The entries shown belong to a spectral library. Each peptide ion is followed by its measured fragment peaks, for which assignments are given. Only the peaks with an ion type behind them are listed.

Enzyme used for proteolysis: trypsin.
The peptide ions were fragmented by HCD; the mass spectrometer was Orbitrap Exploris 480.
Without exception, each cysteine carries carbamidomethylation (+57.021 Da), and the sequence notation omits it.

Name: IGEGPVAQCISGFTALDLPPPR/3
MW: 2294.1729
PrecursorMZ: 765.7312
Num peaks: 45
120.081 251 immonium F
133.043 23 immonium C(cam)
155.081 20 int. GP
157.133 22 int. AL-CO
171.113 30 b2
173.092 44 int. TA
175.119 40 y1
185.128 20 int. AL
201.123 30 int. IS
229.118 27 int. LD
233.642 146 y4++
244.093 25 int. GEG
272.172 39 y2
300.155 65 b3
352.197 26 y3-NH3
360.133 26 int. AQC
369.224 135 y3
393.175 24 int. SGFT
401.202 49 int. TALD
436.218 21 b5-H2O
449.250 46 y4-NH3
466.276 999 y4
525.303 47 a6
535.287 21 b6-H2O
553.297 99 b6
579.361 285 y5
606.323 20 b7-H2O
624.336 79 b7
694.388 368 y6
752.393 92 b8
807.471 221 y7
878.508 159 y8
912.422 84 b9
979.558 113 y9
1025.507 100 b10
1094.524 23 b11-H2O
1112.538 56 b11
1151.554 27 b12-H2O
1169.558 101 b12
1183.644 40 y11
1252.666 22 y12-H2O
1270.679 72 y12
1316.632 44 b13
1399.671 25 b14-H2O
1488.717 22 b15
P(correct): 0.99

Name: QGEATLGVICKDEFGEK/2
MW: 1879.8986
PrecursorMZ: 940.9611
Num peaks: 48
129.102 78 y1-H2O
147.113 80 y1
169.060 31 b2-NH3
186.087 78 b2
201.086 30 int. EA
276.155 35 y2
297.119 43 b3-H2O
298.103 103 b3-NH3
315.129 172 b3
333.176 104 y3
368.157 91 b4-H2O
369.139 56 b4-NH3
386.166 70 b4
469.203 80 b5-H2O
470.187 102 b5-NH3
480.244 134 y4
487.214 45 b5
582.287 79 b6-H2O
583.273 33 b6-NH3
609.287 126 y5
639.307 49 b7-H2O
640.292 98 b7-NH3
641.307 70 y11++
657.321 31 b7
697.850 68 y12++
724.314 123 y6
738.378 75 b8-H2O
739.363 56 b8-NH3
748.377 63 y13++
756.389 36 b8
783.895 83 y14++
848.420 57 y15++
851.461 31 b9-H2O
852.408 84 y7
876.925 60 y16++
931.950 615 precursor-H2O++
932.445 999 precursor-NH3++
1012.437 279 y8
1125.523 438 y9
1224.591 143 y10
1255.603 38 b12-NH3
1263.607 39 y11-H2O
1281.613 698 y11
1384.639 33 b13-NH3
1394.698 307 y12
1495.746 180 y13
1548.742 30 b14
1566.784 105 y14
P(correct): 0.99

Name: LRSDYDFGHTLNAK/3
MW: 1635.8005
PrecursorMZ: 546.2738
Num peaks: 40
110.071 717 immonium H
120.081 666 immonium F
129.102 526 y1-H2O
130.086 327 y1-NH3
136.075 381 immonium Y
147.113 364 y1
167.092 49 int. GH-CO
195.087 80 int. GH
218.150 159 y2
253.166 101 b2-NH3
270.193 51 b2
315.166 49 y3-NH3
329.181 54 int. TLN
332.192 105 y3
333.189 150 y6-H2O++
342.195 266 y6++
361.701 65 y7-H2O++
370.705 105 y7++
375.674 41 b6++
435.236 44 y8-H2O++
444.239 163 y8++
445.276 103 y4
472.251 263 b4
540.270 137 precursor-H2O+++
587.767 201 b10-H2O++
596.772 260 b10++
635.314 106 b5
644.310 75 b11-H2O++
653.314 79 b11++
683.383 105 y6
701.330 102 b12-H2O++
710.336 194 b12++
736.845 50 b13-H2O++
740.404 156 y7
745.853 96 b13++
750.341 999 b6
887.477 42 y8
897.410 96 b7
926.435 82 a8
954.430 540 b8
P(correct): 0.99

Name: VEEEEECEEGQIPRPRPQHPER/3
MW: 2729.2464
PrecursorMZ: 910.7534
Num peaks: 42
175.118 999 y1
201.123 453 a2
229.118 406 b2
241.081 88 int. EE-H2O
259.092 146 int. EE
358.160 137 b3
388.134 101 int. EEE
401.214 76 y3
487.201 104 b4
508.772 157 y8++
626.836 200 y10-NH3++
635.349 181 y10++
683.374 79 y11-NH3++
763.382 96 y6
775.917 170 y13-NH3++
784.430 384 y13++
791.706 198 y19+++
792.037 340 y19+++ isotope
834.718 540 y20+++
840.437 105 y14-NH3++
840.942 128 y14-NH3++ isotope
848.955 181 y14++
877.729 191 y21+++
878.067 340 y21+++ isotope
904.756 250 precursor-H2O+++
904.963 71 y15-NH3++
905.081 705 precursor-NH3+++
913.467 82 y15++
984.971 208 y16-NH3++
993.485 201 y16++
1049.500 197 y17-NH3++
1058.006 115 y17++
1114.012 199 y18-NH3++
1122.524 160 y18++
1163.403 74 b9
1178.535 123 y19-NH3++
1187.052 117 y19++
1243.062 192 y20-NH3++
1251.569 114 y20++
1252.074 239 y20++ isotope
1278.572 598 b21++
1307.584 80 y21-NH3++
P(correct): 0.99

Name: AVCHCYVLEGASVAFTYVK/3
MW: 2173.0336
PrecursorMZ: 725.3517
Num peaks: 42
110.071 61 immonium H
120.081 99 immonium F
129.102 96 y1-H2O
130.086 78 y1-NH3
136.075 170 immonium Y
143.118 127 a2
147.113 152 y1
159.112 163 int. SV-CO
171.113 96 b2
187.071 80 int. EG
187.107 85 int. SV
215.139 82 int. LE-CO
243.134 181 int. LE
246.181 167 y2
300.155 132 int. LEG
320.160 79 int. AFT
409.243 162 y3
445.684 69 b7++
483.223 58 int. AFTY
502.227 90 b8++
510.291 240 y4
566.748 69 b9++
595.261 109 b10++
628.231 164 b5
657.360 353 y5
665.289 73 b12-H2O++
728.397 729 y6
763.300 55 a6
791.295 591 b6
827.464 221 y7
862.370 137 a7
890.364 999 b7
914.496 392 y8
985.538 133 y9
1003.448 310 b8
1042.555 399 y10
1132.490 125 b9
1153.586 56 y11-H2O
1171.598 178 y11
1189.513 98 b10
1284.683 86 y12
1329.575 67 b12-H2O
P(correct): 0.99